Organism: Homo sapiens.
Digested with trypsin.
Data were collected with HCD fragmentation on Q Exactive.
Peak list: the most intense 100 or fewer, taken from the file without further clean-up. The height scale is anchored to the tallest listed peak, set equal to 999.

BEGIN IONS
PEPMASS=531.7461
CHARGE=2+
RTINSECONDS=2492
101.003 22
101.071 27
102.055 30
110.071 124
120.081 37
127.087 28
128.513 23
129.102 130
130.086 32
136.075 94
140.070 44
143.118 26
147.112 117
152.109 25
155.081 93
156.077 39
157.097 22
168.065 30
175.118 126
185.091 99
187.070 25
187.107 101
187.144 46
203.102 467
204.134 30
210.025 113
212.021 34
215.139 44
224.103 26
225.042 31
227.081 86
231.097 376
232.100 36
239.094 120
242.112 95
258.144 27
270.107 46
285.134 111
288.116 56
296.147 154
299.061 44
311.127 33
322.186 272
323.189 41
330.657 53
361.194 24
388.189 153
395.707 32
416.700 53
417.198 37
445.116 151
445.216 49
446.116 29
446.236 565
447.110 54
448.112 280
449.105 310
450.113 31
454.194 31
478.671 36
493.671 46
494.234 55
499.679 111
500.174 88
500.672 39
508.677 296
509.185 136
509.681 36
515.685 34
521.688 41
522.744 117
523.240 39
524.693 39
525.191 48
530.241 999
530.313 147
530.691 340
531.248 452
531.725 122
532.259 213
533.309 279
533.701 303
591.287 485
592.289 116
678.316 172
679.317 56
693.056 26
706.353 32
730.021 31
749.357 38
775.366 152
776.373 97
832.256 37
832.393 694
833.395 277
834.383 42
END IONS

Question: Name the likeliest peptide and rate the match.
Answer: TEGPSPGDFR
Conf.: 0.99

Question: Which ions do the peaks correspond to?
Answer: imm(E) (102.055); imm(F) (120.081); internal GP-CO (127.087); internal GP (155.081); internal PS-CO (157.097); y1 (175.118); internal PS (185.091); internal EG (187.070); a2 (203.102); internal GPS-H2O (224.103); b2 (231.097); b2 13C (232.100); internal GPS (242.112); b3-H2O (270.107); b3 (288.116); y5++ (296.147); y2 (322.186); y2 13C (323.189); y6-H2O++ (330.657); y7++ (388.189); y8++ (416.700); y8++ 13C (417.198); b5-H2O (454.194); y4 (494.234); p-H2O++ (522.744); p-H2O++ 13C (523.240); y5 (591.287); y5 13C (592.289); y6 (678.316); y6 13C (679.317); y7 (775.366); y7 13C (776.373); y8 (832.393); y8 13C (833.395)

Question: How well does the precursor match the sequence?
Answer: Calc. m/z 531.7462, error -0.1 ppm.

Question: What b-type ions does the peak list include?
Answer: b2 and b3.

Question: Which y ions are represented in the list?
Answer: y1, y2, y4, y5, y6, y7 and y8.

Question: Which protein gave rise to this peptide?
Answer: Pulmonary surfactant-associated protein A1 (SFTPA1, Q8IWL2), residues 190 to 199; the same sequence is also encoded elsewhere (other genes: 1).